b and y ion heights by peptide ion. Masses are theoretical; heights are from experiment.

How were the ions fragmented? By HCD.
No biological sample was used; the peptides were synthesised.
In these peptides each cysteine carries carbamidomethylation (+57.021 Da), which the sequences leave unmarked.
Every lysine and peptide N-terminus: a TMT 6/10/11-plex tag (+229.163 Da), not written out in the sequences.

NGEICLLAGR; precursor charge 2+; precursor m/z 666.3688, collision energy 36
- 175.12 [749] = y1
- 232.14 [60] = y2
- 303.18 [130] = y3
- 344.21 [210] = b1
- 401.23 [70] = b2
- 416.26 [130] = y4
- 529.35 [100] = y5
- 530.28 [549] = b3
- 643.36 [559] = b4
- 689.38 [230] = y6
- 802.46 [390] = y7
- 803.39 [999] = b5
- 916.48 [799] = b6
- 931.50 [130] = y8
- 988.52 [569] = y9
- 1029.56 [370] = b7
- 1100.60 [170] = b8
- 1157.62 [470] = b9

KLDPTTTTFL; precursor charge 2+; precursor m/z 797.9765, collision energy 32
- 279.17 [500] = y2
- 507.32 [500] = b5++
- 557.85 [687] = b6++
- 587.43 [250] = b1
- 608.37 [937] = b7++
- 658.89 [999] = b8++
- 700.51 [62] = b2
- 732.43 [187] = b9++
- 780.41 [62] = y7
- 815.54 [937] = b3
- 1013.64 [62] = b5
- 1114.69 [62] = b6

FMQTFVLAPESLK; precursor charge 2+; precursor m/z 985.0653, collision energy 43
- 376.28 [689] = y1
- 377.24 [999] = b1
- 489.36 [180] = y2
- 508.28 [500] = b2
- 576.39 [310] = y3
- 636.34 [490] = b3
- 705.43 [40] = y4
- 737.39 [430] = b4
- 802.49 [500] = y5
- 873.52 [160] = y6
- 884.45 [400] = b5
- 983.52 [260] = b6
- 986.61 [60] = y7
- 1085.68 [30] = y8
- 1096.61 [100] = b7
- 1167.64 [40] = b8

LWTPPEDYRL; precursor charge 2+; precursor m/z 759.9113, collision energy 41
- 288.20 [70] = y2
- 343.25 [789] = b1
- 348.17 [10] = y5++
- 445.22 [10] = y7++
- 451.27 [999] = y3
- 529.33 [430] = b2
- 566.29 [70] = y4
- 630.38 [370] = b3
- 792.39 [40] = y6
- 889.44 [150] = y7
- 990.49 [30] = y8
- 1068.56 [50] = b7
- 1176.57 [60] = y9